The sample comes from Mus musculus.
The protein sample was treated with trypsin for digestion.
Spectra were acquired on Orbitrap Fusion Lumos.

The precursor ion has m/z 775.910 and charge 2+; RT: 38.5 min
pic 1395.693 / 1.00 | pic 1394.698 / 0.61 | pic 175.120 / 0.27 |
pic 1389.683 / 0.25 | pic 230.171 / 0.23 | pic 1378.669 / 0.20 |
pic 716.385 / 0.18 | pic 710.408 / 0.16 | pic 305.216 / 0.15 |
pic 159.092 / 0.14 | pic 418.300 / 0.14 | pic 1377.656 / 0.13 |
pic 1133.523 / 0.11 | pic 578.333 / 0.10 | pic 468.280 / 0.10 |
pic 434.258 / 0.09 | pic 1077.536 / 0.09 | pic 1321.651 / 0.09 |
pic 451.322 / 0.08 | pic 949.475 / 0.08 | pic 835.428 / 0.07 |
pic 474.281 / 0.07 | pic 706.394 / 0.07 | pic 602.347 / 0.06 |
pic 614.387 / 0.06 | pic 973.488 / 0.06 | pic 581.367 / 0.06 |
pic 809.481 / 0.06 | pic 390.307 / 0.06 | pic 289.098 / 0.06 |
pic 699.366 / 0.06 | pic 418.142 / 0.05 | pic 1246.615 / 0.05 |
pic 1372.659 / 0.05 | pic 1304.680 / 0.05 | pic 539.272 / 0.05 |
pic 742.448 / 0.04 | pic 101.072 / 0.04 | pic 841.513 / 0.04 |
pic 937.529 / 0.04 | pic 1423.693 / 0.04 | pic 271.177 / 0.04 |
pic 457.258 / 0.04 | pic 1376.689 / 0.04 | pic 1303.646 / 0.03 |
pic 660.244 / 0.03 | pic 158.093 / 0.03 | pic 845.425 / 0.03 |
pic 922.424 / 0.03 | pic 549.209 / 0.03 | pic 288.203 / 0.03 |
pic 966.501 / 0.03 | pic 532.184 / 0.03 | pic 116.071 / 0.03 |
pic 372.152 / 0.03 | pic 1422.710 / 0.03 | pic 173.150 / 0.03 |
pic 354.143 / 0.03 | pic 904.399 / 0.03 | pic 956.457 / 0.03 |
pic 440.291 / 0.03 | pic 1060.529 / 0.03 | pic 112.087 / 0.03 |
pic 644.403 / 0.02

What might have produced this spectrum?
(tmtpro)-LC(cam)QENQWLR - 99%

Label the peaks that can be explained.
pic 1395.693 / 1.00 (?) | pic 1394.698 / 0.61 (?) | pic 175.120 / 0.27 (y1) |
pic 1389.683 / 0.25 (?) | pic 230.171 / 0.23 (?) | pic 1378.669 / 0.20 (?) |
pic 716.385 / 0.18 (y5) | pic 710.408 / 0.16 (?) | pic 305.216 / 0.15 (cleaved tag) |
pic 159.092 / 0.14 (imm. W) | pic 418.300 / 0.14 (b1) | pic 1377.656 / 0.13 (?) |
pic 1133.523 / 0.11 (y8) | pic 578.333 / 0.10 (b2) | pic 468.280 / 0.10 (?) |
pic 434.258 / 0.09 (?) | pic 1077.536 / 0.09 (b6) | pic 1321.651 / 0.09 (?) |
pic 451.322 / 0.08 (?) | pic 949.475 / 0.08 (b5) | pic 835.428 / 0.07 (b4) |
pic 474.281 / 0.07 (y3) | pic 706.394 / 0.07 (b3) | pic 602.347 / 0.06 (y4) |
pic 614.387 / 0.06 (?) | pic 973.488 / 0.06 (y7) | pic 581.367 / 0.06 (?) |
pic 809.481 / 0.06 (?) | pic 390.307 / 0.06 (a1) | pic 289.098 / 0.06 (?) |
pic 699.366 / 0.06 (y5-NH3) | pic 418.142 / 0.05 (internal C(cam)QE) | pic 1246.615 / 0.05 (?) |
pic 1372.659 / 0.05 (?) | pic 1304.680 / 0.05 (?) | pic 539.272 / 0.05 (?) |
pic 742.448 / 0.04 (?) | pic 101.072 / 0.04 (imm. Q) | pic 841.513 / 0.04 (?) |
pic 937.529 / 0.04 (?) | pic 1423.693 / 0.04 (?) | pic 271.177 / 0.04 (y2-NH3) |
pic 457.258 / 0.04 (y3-NH3) | pic 1376.689 / 0.04 (b8) | pic 1303.646 / 0.03 (?) |
pic 660.244 / 0.03 (?) | pic 158.093 / 0.03 (y1-NH3) | pic 845.425 / 0.03 (y6) |
pic 922.424 / 0.03 (?) | pic 549.209 / 0.03 (?) | pic 288.203 / 0.03 (y2) |
pic 966.501 / 0.03 (?) | pic 532.184 / 0.03 (internal C(cam)QEN) | pic 116.071 / 0.03 (?) |
pic 372.152 / 0.03 (internal QEN) | pic 1422.710 / 0.03 (?) | pic 173.150 / 0.03 (?) |
pic 354.143 / 0.03 (internal QEN-H2O) | pic 904.399 / 0.03 (?) | pic 956.457 / 0.03 (y7-NH3) |
pic 440.291 / 0.03 (?) | pic 1060.529 / 0.03 (?) | pic 112.087 / 0.03 (imm. R-NH3) |
pic 644.403 / 0.02 (?)

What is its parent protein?
Kinesin light chain 1 (Klc1, O88447), residues 113 to 121 (shared; other genes: 1).

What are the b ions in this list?
b1, b2, b3, b4, b5, b6 and b8.

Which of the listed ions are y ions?
y1, y2, y3, y4, y5, y6, y7 and y8.